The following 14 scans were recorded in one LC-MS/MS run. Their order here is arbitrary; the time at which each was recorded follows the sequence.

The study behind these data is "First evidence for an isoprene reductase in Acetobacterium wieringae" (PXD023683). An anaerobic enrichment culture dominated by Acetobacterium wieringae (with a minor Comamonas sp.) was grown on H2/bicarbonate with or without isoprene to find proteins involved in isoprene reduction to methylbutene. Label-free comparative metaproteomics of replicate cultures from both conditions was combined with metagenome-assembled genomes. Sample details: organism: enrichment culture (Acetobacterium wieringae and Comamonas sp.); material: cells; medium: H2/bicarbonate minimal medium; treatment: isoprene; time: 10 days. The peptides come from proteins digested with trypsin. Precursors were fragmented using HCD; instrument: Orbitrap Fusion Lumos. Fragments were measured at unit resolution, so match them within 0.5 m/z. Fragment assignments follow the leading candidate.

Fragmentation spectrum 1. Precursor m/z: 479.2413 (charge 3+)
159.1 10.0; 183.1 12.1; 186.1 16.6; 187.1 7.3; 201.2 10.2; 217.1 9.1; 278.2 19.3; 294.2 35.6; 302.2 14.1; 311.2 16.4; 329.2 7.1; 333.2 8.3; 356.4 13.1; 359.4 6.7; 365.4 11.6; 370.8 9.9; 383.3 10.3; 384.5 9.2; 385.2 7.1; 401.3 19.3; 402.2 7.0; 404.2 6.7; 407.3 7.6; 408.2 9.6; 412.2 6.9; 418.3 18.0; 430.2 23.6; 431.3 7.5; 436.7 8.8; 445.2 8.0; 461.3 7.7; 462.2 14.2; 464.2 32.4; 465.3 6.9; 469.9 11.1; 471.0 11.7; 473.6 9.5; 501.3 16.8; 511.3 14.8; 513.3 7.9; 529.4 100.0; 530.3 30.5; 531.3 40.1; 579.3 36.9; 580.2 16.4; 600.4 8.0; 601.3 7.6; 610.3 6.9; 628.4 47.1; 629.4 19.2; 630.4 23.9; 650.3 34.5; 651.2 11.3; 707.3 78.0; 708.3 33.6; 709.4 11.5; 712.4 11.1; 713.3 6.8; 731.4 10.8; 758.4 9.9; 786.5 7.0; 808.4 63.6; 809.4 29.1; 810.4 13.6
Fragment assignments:
| m/z | ion |
|---|---|
| 278.2 | y2 |
| 407.3 | y3 |
| 464.2 | y4 |
| 579.3 | y5 |
| 650.3 | y6 |
| 707.3 | y7 |
| 808.4 | y8 |
| 359.4 | b3 |
| 430.2 | b4 |
| 529.4 | b5 |
| 628.4 | b6 |
| 365.4 | b7^2 |
| 786.5 | b8 |
| 412.2 | b4-18 |
| 511.3 | b5-18 |
| 610.3 | b6-18 |
| 356.4 | b7-18^2 |
| 501.3 | a5 |
| 600.4 | a6 |
| 473.6 | p-18^3 |
| 431.3 | b4 M+1 |
| 465.3 | y4 M+1 |
| 530.3 | b5 M+1 |
| 580.2 | y5 M+1 |
| 629.4 | b6 M+1 |
| 651.2 | y6 M+1 |
| 708.3 | y7 M+1 |
| 809.4 | y8 M+1 |
Hits:
1. KTEAVVTGADGEMK 0.99
Recorded at 24.7 min

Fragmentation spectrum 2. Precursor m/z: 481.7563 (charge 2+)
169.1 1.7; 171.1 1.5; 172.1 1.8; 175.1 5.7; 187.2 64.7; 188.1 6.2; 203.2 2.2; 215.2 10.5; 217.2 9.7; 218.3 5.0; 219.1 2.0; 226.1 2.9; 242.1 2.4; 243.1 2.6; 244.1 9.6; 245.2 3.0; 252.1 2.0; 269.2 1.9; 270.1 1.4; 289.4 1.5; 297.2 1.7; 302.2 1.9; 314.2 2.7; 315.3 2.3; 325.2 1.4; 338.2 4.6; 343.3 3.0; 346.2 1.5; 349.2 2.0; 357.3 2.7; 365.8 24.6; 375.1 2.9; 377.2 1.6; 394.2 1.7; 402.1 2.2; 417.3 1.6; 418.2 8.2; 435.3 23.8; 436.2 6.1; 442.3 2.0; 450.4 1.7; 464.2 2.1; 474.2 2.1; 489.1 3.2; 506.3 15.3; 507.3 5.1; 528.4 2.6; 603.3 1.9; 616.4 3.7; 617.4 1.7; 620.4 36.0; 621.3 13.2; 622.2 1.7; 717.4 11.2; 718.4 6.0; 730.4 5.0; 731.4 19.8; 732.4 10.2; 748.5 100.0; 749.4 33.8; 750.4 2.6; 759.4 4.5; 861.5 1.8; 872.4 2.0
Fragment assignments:
| m/z | ion |
|---|---|
| 175.1 | y1 |
| 338.2 | y2 |
| 435.3 | y3 |
| 506.3 | y4 |
| 620.4 | y5 |
| 748.5 | y6 |
| 215.2 | b2 |
| 343.3 | b3 |
| 528.4 | b5 |
| 418.2 | y3-17 |
| 730.4 | y6-18 |
| 731.4 | y6-17 |
| 187.2 | a2 |
| 436.2 | y3 M+1 |
| 507.3 | y4 M+1 |
| 621.3 | y5 M+1 |
| 732.4 | y6-17 M+1 |
| 749.4 | y6 M+1 |
Hits:
1. TIQNAPYR 0.99
Recorded at 24.3 min

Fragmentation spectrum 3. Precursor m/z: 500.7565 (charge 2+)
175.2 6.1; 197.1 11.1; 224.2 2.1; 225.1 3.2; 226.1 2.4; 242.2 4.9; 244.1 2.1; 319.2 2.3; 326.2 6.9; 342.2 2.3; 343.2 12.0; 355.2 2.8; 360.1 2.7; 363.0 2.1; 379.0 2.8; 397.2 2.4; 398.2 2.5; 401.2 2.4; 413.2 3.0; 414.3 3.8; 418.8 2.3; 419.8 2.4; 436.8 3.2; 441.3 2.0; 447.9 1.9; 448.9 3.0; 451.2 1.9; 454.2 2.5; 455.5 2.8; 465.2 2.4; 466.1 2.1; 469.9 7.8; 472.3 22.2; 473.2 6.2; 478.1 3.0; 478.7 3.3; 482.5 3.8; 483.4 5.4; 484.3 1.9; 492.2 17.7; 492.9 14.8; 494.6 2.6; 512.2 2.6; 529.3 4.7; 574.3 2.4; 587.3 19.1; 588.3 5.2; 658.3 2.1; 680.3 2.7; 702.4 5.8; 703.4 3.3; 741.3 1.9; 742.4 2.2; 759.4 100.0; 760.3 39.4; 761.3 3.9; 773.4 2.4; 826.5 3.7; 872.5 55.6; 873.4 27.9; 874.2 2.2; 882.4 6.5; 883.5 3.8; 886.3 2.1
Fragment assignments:
| m/z | ion |
|---|---|
| 175.2 | y1 |
| 343.2 | y3 |
| 472.3 | y4 |
| 587.3 | y5 |
| 702.4 | y6 |
| 759.4 | y7 |
| 872.5 | y8 |
| 242.2 | b2 |
| 414.3 | b4 |
| 529.3 | b5 |
| 658.3 | b6 |
| 826.5 | b8 |
| 326.2 | y3-17 |
| 454.2 | y4-18 |
| 741.3 | y7-18 |
| 742.4 | y7-17 |
| 224.2 | b2-18 |
| 225.1 | b2-17 |
| 397.2 | b4-17 |
| 512.2 | b5-17 |
| 473.2 | y4 M+1 |
| 588.3 | y5 M+1 |
| 703.4 | y6 M+1 |
| 760.3 | y7 M+1 |
| 873.4 | y8 M+1 |
Hits:
1. KIGDDEPAR 0.99
Recorded at 21.2 min

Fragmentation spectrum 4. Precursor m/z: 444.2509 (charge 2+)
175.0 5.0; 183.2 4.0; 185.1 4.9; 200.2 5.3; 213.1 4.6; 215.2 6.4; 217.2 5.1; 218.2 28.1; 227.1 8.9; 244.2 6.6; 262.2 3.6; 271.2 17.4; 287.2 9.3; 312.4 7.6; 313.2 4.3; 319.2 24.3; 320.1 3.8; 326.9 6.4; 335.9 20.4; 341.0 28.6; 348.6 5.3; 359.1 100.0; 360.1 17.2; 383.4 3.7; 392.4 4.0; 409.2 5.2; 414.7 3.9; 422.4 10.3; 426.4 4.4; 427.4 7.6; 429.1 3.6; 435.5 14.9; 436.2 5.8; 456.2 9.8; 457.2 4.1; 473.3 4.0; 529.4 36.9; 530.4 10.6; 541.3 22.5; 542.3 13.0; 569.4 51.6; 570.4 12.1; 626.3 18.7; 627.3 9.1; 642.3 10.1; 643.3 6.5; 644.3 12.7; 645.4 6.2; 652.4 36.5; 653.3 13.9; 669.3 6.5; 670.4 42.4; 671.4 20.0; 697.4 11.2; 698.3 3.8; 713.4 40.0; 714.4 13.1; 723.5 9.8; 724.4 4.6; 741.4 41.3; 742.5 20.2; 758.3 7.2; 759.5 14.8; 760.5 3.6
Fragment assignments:
| m/z | ion |
|---|---|
| 218.2 | y2 |
| 319.2 | y3 |
| 529.4 | y5 |
| 644.3 | y6 |
| 244.2 | b2 |
| 359.1 | b3 |
| 456.2 | b4 |
| 569.4 | b5 |
| 670.4 | b6 |
| 741.4 | b7 |
| 200.2 | y2-18 |
| 626.3 | y6-18 |
| 227.1 | b2-17 |
| 652.4 | b6-18 |
| 723.5 | b7-18 |
| 541.3 | a5 |
| 435.5 | p-18^2 |
| 360.1 | b3 M+1 |
| 457.2 | b4 M+1 |
| 530.4 | y5 M+1 |
| 570.4 | b5 M+1 |
| 645.4 | y6 M+1 |
| 671.4 | b6 M+1 |
| 742.5 | b7 M+1 |
Hits:
1. SRDPITAK 0.99
Recorded at 21.6 min

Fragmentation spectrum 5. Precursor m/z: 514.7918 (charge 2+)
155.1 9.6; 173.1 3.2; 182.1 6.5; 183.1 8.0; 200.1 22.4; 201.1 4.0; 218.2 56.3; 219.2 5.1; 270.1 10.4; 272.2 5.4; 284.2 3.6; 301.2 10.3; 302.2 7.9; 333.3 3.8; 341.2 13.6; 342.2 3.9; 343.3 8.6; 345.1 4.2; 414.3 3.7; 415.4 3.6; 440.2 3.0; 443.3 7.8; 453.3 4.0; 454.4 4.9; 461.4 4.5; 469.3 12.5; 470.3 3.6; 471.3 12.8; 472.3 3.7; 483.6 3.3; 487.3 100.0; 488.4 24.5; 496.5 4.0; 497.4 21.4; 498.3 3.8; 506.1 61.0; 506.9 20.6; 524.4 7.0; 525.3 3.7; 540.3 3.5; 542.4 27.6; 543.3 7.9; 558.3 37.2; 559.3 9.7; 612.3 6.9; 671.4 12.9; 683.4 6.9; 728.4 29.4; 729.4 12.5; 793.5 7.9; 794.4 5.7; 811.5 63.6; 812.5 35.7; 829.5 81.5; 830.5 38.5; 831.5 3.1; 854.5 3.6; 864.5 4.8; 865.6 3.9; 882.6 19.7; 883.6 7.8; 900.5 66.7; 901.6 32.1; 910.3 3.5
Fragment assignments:
| m/z | ion |
|---|---|
| 218.2 | y2 |
| 333.3 | y3 |
| 487.3 | y5 |
| 558.3 | y6 |
| 671.4 | y7 |
| 728.4 | y8 |
| 829.5 | y9 |
| 900.5 | y10 |
| 200.1 | b2 |
| 301.2 | b3 |
| 471.3 | b5 |
| 542.4 | b6 |
| 811.5 | b9 |
| 882.6 | b10 |
| 469.3 | y5-18 |
| 540.3 | y6-18 |
| 182.1 | b2-18 |
| 183.1 | b2-17 |
| 284.2 | b3-17 |
| 341.2 | b4-17 |
| 453.3 | b5-18 |
| 454.4 | b5-17 |
| 524.4 | b6-18 |
| 793.5 | b9-18 |
| 864.5 | b10-18 |
| 854.5 | a10 |
| 506.1 | p-18^2 |
| 472.3 | b5 M+1 |
| 488.4 | y5 M+1 |
| 543.3 | b6 M+1 |
| 559.3 | y6 M+1 |
| 729.4 | y8 M+1 |
| 812.5 | b9 M+1 |
| 830.5 | y9 M+1 |
| 901.6 | y10 M+1 |
Hits:
1. KATGLAPGDAK 0.99
Recorded at 21.9 min

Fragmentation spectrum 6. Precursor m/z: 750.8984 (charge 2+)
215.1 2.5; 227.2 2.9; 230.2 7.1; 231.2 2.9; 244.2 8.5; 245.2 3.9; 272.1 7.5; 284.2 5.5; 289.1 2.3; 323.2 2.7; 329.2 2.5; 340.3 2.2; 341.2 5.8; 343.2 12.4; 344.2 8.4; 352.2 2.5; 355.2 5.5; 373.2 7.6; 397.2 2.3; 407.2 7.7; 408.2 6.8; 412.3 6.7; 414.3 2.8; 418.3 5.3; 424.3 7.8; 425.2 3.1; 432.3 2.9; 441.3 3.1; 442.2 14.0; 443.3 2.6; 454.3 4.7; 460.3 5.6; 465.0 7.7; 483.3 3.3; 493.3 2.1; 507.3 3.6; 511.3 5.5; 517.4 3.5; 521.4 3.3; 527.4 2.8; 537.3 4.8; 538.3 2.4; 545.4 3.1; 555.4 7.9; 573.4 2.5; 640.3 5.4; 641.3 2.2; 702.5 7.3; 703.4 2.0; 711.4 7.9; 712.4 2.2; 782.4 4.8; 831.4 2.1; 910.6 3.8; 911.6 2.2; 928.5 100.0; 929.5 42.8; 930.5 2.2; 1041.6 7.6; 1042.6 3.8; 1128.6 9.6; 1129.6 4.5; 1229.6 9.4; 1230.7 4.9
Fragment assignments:
| m/z | ion |
|---|---|
| 289.1 | y3 |
| 418.3 | y4 |
| 517.4 | y5 |
| 702.5 | y7 |
| 831.4 | y8 |
| 928.5 | y9 |
| 1041.6 | y10 |
| 1128.6 | y11 |
| 1229.6 | y12 |
| 373.2 | b4 |
| 460.3 | b5 |
| 573.4 | b6 |
| 355.2 | b4-18 |
| 442.2 | b5-18 |
| 555.4 | b6-18 |
| 244.2 | a3 |
| 432.3 | a5 |
| 545.4 | a6 |
| 703.4 | y7 M+1 |
| 929.5 | y9 M+1 |
| 1042.6 | y10 M+1 |
| 1129.6 | y11 M+1 |
| 1230.7 | y12 M+1 |
Hits:
1. TGITSIPEGQVEAAK 0.99
Recorded at 30.2 min

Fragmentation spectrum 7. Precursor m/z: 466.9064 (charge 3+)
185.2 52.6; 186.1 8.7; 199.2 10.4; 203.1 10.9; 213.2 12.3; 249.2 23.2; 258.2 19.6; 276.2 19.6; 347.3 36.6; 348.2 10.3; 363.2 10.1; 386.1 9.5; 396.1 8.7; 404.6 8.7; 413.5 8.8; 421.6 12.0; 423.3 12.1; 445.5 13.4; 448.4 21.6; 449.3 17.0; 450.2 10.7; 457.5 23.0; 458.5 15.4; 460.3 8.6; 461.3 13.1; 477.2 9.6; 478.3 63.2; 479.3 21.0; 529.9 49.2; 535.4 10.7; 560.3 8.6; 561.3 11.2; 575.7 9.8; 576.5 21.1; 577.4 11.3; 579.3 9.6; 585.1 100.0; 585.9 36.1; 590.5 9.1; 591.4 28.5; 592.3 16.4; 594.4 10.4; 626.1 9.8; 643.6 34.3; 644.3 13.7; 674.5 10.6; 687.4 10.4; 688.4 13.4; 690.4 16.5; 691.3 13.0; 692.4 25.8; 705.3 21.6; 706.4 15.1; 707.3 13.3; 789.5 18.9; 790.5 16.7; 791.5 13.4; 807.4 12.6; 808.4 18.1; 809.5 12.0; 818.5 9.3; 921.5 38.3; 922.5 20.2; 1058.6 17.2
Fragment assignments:
| m/z | ion |
|---|---|
| 276.2 | y2 |
| 347.3 | y3 |
| 591.4 | y5 |
| 692.4 | y6 |
| 807.4 | y7 |
| 1058.6 | y9 |
| 529.9 | y9^2 |
| 643.6 | y11^2 |
| 213.2 | b2 |
| 808.4 | b7 |
| 258.2 | y2-18 |
| 185.2 | a2 |
| 404.6 | b7^2 or y7^2 |
| 460.3 | b4-18 or y4-18 |
| 478.3 | y4 or b4 |
| 921.5 | y8 or b8 |
| 809.5 | b7 M+1 |
Hits:
1. LVQHNDTLMAEK 0.99
Recorded at 25.5 min

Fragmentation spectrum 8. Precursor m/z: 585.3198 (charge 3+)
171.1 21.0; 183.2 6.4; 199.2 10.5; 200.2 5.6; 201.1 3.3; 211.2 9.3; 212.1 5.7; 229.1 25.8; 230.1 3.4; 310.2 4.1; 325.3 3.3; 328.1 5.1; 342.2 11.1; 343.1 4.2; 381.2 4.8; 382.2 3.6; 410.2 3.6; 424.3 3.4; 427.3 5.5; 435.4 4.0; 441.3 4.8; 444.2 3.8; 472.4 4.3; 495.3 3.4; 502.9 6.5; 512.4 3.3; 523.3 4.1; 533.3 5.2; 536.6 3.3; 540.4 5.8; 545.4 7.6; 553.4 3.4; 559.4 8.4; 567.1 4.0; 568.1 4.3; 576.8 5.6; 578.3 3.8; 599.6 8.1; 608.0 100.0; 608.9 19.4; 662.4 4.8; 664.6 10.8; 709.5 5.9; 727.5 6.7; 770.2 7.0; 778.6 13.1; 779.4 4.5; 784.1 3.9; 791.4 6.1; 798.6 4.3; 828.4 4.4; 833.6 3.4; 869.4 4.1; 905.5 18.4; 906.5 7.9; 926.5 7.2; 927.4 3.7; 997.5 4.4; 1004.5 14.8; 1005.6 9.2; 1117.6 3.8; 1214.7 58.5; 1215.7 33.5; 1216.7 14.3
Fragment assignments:
| m/z | ion |
|---|---|
| 533.3 | y4 |
| 662.4 | y5 |
| 791.4 | y6 |
| 905.5 | y7 |
| 1004.5 | y8 |
| 502.9 | y8^2 |
| 1117.6 | y9 |
| 559.4 | y9^2 |
| 1214.7 | y10 |
| 608.0 | y10^2 |
| 664.6 | y11^2 |
| 778.6 | y13^2 |
| 199.2 | b2 |
| 427.3 | b4 |
| 540.4 | b5 |
| 599.6 | y10-17^2 |
| 410.2 | b4-17 |
| 523.3 | b5-17 |
| 171.1 | a2 |
| 512.4 | a5 |
| 906.5 | y7 M+1 |
| 1005.6 | y8 M+1 |
| 1215.7 | y10 M+1 |
Hits:
1. VVNNIPLVNEETKER 0.99
Recorded at 30.4 min

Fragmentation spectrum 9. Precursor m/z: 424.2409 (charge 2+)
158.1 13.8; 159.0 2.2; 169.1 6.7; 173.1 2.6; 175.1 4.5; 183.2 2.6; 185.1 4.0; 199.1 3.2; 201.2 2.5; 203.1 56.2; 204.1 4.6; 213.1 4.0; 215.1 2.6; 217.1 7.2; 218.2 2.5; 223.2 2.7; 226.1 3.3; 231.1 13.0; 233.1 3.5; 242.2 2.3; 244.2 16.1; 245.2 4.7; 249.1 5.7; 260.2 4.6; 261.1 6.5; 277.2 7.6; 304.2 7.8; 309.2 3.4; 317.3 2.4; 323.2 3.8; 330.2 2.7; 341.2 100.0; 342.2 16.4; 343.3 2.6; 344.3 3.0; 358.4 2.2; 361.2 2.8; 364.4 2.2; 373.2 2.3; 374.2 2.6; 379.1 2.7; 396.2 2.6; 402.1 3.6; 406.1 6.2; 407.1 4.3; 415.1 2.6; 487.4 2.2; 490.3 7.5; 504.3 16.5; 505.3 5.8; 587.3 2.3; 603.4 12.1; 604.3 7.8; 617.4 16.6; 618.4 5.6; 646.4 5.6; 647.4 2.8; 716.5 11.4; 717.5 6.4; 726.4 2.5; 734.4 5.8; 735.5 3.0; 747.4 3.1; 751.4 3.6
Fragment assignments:
| m/z | ion |
|---|---|
| 244.2 | y2 |
| 341.2 | y3 |
| 504.3 | y4 |
| 617.4 | y5 |
| 716.5 | y6 |
| 231.1 | b2 |
| 344.3 | b3 |
| 226.1 | y2-18 |
| 323.2 | y3-18 |
| 213.1 | b2-18 |
| 203.1 | a2 |
| 505.3 | y4 M+1 |
| 618.4 | y5 M+1 |
| 717.5 | y6 M+1 |
Hits:
1. MVIYPPK 0.99
Recorded at 29.9 min

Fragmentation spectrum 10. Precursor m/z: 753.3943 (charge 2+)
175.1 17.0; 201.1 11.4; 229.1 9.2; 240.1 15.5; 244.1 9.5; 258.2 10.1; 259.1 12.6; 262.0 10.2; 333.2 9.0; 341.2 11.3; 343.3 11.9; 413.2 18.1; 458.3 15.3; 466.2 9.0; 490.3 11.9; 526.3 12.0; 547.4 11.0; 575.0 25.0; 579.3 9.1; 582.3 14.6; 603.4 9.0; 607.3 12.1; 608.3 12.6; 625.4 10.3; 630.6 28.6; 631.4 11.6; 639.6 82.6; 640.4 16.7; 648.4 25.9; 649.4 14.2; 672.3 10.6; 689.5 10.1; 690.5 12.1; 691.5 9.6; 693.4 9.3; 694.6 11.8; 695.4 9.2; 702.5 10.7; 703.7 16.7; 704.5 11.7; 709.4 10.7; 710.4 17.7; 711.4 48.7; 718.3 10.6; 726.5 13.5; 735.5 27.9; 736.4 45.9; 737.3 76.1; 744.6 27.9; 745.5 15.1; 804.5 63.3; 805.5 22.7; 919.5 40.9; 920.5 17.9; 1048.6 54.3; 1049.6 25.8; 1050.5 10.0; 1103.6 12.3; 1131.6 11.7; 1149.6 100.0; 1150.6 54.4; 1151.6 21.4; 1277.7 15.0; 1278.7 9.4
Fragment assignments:
| m/z | ion |
|---|---|
| 175.1 | y1 |
| 333.2 | y3 |
| 547.4 | y5 |
| 648.4 | y6 |
| 804.5 | y8 |
| 919.5 | y9 |
| 1048.6 | y10 |
| 1149.6 | y11 |
| 1277.7 | y12 |
| 639.6 | y12^2 |
| 229.1 | b2 |
| 458.3 | b4 |
| 702.5 | b6 |
| 1131.6 | y11-18 |
| 201.1 | a2 |
| 744.6 | p-18^2 |
| 649.4 | y6 M+1 |
| 805.5 | y8 M+1 |
| 920.5 | y9 M+1 |
| 1049.6 | y10 M+1 |
| 1150.6 | y11 M+1 |
| 1278.7 | y12 M+1 |
Hits:
1. VEKTEDGVTTLSAR 0.99
Recorded at 25.6 min

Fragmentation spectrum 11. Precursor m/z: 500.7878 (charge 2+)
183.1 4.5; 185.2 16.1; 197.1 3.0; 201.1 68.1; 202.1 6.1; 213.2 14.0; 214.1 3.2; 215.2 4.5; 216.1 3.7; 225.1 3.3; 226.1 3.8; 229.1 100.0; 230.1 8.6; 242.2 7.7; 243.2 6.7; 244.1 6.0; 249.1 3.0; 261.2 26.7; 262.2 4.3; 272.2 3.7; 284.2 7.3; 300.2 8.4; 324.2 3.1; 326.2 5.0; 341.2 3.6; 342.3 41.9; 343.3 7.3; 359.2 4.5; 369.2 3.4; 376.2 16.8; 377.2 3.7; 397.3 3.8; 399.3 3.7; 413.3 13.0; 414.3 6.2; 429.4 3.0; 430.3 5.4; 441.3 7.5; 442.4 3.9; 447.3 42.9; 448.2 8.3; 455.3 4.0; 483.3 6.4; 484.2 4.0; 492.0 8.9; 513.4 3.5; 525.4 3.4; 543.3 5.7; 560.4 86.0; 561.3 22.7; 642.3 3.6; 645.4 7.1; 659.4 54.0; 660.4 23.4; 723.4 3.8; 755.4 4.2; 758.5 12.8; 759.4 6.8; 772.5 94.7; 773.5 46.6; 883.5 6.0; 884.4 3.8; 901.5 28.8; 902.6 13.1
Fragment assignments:
| m/z | ion |
|---|---|
| 261.2 | y2 |
| 376.2 | y3 |
| 447.3 | y4 |
| 560.4 | y5 |
| 659.4 | y6 |
| 772.5 | y7 |
| 901.5 | y8 |
| 229.1 | b2 |
| 342.3 | b3 |
| 441.3 | b4 |
| 359.2 | y3-17 |
| 430.3 | y4-17 |
| 543.3 | y5-17 |
| 755.4 | y7-17 |
| 883.5 | y8-18 |
| 324.2 | b3-18 |
| 201.1 | a2 |
| 413.3 | a4 |
| 492.0 | p-18^2 |
| 377.2 | y3 M+1 |
| 448.2 | y4 M+1 |
| 561.3 | y5 M+1 |
| 660.4 | y6 M+1 |
| 773.5 | y7 M+1 |
| 902.6 | y8 M+1 |
Hits:
1. VELVIADNK 0.99
Recorded at 30.8 min

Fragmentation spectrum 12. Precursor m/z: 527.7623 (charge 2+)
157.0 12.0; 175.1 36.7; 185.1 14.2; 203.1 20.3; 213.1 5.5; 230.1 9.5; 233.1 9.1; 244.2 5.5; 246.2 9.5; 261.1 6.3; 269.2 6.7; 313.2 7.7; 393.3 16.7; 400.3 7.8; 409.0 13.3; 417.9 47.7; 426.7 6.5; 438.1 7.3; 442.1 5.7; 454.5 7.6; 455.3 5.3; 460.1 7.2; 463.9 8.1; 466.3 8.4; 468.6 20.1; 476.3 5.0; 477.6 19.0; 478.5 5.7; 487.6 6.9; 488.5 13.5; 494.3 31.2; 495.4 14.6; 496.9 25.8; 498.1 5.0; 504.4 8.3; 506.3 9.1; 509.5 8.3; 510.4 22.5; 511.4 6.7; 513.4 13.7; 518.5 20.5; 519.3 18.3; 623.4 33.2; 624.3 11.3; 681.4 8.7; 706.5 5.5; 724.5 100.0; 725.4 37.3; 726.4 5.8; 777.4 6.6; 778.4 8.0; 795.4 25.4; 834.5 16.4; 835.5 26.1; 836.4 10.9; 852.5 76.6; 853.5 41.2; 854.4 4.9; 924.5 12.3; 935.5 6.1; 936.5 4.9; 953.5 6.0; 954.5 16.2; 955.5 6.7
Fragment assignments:
| m/z | ion |
|---|---|
| 246.2 | y2 |
| 393.3 | y3 |
| 494.3 | y4 |
| 623.4 | y5 |
| 724.5 | y6 |
| 852.5 | y7 |
| 426.7 | y7^2 |
| 953.5 | y8 |
| 203.1 | b2 |
| 476.3 | y4-18 |
| 706.5 | y6-18 |
| 417.9 | y7-18^2 |
| 935.5 | y8-18 |
| 185.1 | b2-18 |
| 313.2 | b3-18 |
| 175.1 | y1 or a2 |
| 624.3 | y5 M+1 |
| 725.4 | y6 M+1 |
| 853.5 | y7 M+1 |
Hits:
1. TTQTETFAR 0.99
Recorded at 24.5 min

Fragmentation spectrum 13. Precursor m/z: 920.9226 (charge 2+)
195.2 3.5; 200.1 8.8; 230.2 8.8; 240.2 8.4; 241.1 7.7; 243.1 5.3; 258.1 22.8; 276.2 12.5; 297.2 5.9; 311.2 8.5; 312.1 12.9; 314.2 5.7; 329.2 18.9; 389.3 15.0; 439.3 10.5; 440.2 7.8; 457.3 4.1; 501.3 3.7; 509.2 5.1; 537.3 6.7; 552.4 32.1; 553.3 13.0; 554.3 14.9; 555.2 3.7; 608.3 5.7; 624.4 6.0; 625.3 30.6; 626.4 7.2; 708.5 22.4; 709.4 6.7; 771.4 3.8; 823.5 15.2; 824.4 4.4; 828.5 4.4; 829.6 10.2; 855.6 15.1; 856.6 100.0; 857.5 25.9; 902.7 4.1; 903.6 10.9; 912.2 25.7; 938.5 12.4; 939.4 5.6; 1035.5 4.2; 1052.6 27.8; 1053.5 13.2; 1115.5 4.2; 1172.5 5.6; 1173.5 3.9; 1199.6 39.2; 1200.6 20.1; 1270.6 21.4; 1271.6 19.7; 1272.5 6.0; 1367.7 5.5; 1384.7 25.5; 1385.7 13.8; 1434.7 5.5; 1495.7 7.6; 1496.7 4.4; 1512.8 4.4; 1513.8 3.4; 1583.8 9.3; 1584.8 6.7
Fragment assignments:
| m/z | ion |
|---|---|
| 276.2 | y2 |
| 389.3 | y3 |
| 552.4 | y4 |
| 708.5 | y6 |
| 823.5 | y7 |
| 938.5 | y8 |
| 1052.6 | y9 |
| 1199.6 | y10 |
| 1270.6 | y11 |
| 1384.7 | y12 |
| 1512.8 | y13 |
| 1583.8 | y14 |
| 258.1 | b2 |
| 329.2 | b3 |
| 457.3 | b4 |
| 903.6 | b8 |
| 1035.5 | y9-17 |
| 1367.7 | y12-17 |
| 1495.7 | y13-17 |
| 240.2 | b2-18 |
| 311.2 | b3-18 |
| 312.1 | b3-17 |
| 439.3 | b4-18 |
| 554.3 | b5-17 |
| 624.4 | b6-18 |
| 625.3 | b6-17 |
| 771.4 | b7-18 |
| 1115.5 | b10-18 |
| 1172.5 | b11-18 |
| 1434.7 | b13-18 |
| 230.2 | a2 |
| 912.2 | p-18^2 |
| 555.2 | b5-17 M+1 |
| 626.4 | b6-17 M+1 |
| 709.4 | y6 M+1 |
| 824.4 | y7 M+1 |
| 939.4 | y8 M+1 |
| 1053.5 | y9 M+1 |
| 1200.6 | y10 M+1 |
| 1385.7 | y12 M+1 |
| 1496.7 | y13-17 M+1 |
| 1513.8 | y13 M+1 |
| 1584.8 | y14 M+1 |
Hits:
1. QEAQNAFNDDGVYLEK 0.99
Recorded at 31.8 min

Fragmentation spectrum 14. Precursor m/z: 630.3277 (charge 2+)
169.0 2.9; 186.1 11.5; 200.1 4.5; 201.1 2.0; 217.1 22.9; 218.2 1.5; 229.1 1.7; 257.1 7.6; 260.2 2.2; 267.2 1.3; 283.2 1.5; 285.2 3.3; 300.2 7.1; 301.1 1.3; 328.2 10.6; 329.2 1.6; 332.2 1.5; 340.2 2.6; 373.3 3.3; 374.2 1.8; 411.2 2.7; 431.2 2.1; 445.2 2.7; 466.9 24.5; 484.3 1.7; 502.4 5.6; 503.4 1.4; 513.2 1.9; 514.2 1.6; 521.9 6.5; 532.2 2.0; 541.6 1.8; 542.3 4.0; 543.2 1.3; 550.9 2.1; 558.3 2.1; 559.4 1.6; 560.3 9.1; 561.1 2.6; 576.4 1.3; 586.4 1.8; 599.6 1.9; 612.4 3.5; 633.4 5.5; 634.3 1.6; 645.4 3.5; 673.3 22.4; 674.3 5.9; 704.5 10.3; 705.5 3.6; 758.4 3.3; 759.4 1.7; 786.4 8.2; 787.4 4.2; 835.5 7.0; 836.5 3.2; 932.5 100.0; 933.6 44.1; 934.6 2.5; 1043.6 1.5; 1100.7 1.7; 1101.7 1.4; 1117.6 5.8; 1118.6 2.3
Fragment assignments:
| m/z | ion |
|---|---|
| 260.2 | y2 |
| 373.3 | y3 |
| 502.4 | y4 |
| 633.4 | y5 |
| 704.5 | y6 |
| 835.5 | y7 |
| 932.5 | y8 |
| 466.9 | y8^2 |
| 1117.6 | y10 |
| 200.1 | b3 |
| 328.2 | b4 |
| 758.4 | b8 |
| 300.2 | a4 |
| 503.4 | y4 M+1 |
| 634.3 | y5 M+1 |
| 705.5 | y6 M+1 |
| 759.4 | b8 M+1 |
| 836.5 | y7 M+1 |
| 933.6 | y8 M+1 |
| 1118.6 | y10 M+1 |
Hits:
1. AAGQPMAMELIK 0.99
Recorded at 34.9 min